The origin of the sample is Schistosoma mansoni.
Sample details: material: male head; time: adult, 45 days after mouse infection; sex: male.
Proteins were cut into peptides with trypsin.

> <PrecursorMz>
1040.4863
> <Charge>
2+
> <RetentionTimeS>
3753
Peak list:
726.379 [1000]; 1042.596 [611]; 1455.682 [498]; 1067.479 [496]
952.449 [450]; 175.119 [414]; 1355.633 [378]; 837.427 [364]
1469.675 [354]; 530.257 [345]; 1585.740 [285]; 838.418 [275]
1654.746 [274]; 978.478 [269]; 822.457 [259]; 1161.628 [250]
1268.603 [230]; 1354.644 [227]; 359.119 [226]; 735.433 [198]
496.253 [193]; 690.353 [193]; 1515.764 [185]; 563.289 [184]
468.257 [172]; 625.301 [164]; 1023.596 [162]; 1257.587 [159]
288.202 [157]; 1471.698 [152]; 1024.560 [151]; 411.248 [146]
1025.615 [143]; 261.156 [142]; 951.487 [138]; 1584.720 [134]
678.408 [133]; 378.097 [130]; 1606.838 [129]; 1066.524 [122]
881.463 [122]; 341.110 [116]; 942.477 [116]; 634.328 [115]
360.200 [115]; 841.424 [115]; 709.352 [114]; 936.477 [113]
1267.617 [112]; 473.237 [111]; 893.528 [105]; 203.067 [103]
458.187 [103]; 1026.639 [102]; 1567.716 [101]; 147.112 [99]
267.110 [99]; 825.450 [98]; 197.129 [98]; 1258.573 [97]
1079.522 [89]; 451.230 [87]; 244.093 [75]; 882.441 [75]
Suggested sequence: LTGSHETSSIN(deam)DFSSGVANR 0.99
Calculated monoisotopic mass: 2078.9505 Da | Share of listed intensity explained: 29% | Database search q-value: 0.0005 | Protein's organism: Schistosoma mansoni | Precursor neutral mass: 2078.958 Da | Stretches of unproven order: L1-H5, S9-I10, S14-V17, A18-N19
Fragment matches:
y1 175.119
b2-18 197.129
y3 360.200
a5 468.257
b5 496.253
b6 625.301
y7 690.353
y8 837.427
y9 952.449
y10 1067.479
y12 1267.617
y13 1354.644
y14 1455.682
y15-17 1567.716
y15 1584.720